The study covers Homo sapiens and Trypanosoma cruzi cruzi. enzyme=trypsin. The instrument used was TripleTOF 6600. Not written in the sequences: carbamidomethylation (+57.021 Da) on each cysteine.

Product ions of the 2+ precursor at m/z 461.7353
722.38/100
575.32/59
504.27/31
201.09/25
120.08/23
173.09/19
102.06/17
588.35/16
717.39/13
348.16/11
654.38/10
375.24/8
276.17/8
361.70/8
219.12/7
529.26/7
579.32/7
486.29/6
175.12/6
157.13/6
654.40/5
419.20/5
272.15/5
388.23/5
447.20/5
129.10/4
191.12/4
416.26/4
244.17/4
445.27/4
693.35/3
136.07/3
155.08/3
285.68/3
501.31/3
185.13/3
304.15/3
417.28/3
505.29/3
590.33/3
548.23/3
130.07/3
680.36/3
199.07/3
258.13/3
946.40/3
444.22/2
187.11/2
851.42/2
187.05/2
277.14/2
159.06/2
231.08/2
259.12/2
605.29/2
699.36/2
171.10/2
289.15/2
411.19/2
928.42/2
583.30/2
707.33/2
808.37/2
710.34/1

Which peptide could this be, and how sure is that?
EAFAESLR, probability 95%

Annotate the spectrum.
102.06: a1 | 120.08: F immonium | 173.09: a2 | 175.12: y1 | 201.09: b2 | 348.16: b3 | 361.70: y6 2+ | 375.24: y3 | 419.20: b4 | 504.27: y4 | 548.23: b5 | 575.32: y5 | 722.38: y6

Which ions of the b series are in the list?
b2, b3, b4 and b5.

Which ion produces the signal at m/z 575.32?
The peak at m/z 575.32 is y5: the last 5 residues (AESLR), charge 1+.

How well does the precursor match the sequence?
Error +0.5 ppm vs. calculated m/z 461.7351.